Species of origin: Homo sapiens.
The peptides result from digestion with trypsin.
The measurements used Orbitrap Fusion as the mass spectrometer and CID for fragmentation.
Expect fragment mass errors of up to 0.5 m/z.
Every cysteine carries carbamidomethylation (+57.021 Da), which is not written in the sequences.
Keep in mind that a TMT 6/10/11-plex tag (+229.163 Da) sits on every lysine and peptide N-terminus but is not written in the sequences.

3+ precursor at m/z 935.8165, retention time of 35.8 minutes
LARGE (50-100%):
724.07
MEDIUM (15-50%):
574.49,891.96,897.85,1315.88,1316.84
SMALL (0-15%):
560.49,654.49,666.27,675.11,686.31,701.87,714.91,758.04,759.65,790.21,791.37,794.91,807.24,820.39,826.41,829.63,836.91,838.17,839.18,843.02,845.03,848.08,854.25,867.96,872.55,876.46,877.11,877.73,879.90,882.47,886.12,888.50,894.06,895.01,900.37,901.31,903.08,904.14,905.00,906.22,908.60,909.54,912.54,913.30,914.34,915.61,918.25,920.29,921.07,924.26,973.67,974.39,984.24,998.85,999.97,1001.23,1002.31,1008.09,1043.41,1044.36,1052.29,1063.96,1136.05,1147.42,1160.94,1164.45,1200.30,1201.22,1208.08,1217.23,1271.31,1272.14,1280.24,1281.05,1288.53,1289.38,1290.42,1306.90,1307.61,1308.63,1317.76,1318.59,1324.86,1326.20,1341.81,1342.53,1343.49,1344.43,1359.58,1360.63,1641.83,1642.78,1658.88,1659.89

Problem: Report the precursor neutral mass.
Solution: The value is 2804.428 Da, the product of (m/z − 1.00728) and 3.

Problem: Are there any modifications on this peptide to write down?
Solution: None.

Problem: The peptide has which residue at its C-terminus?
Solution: N, that is, asparagine.

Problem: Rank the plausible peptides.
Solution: GSSGGSGAKPSDAASEAARPATSTLN
Conf.: 0.99

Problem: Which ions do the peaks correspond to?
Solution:
1288.53  y13+
1359.58  y14+
574.49  b9++
724.07  b12++
759.65  b13++
794.91  b14++
903.08  b16++
1052.29  b19++
854.25  b24+++
891.96  b25+++
912.54  y9-H2O+
1360.63  y14+ M+1

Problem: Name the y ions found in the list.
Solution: y13 and y14.

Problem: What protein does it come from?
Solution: Eukaryotic translation initiation factor 4 gamma 1 (EIF4G1, Q04637), residues 1096 to 1121.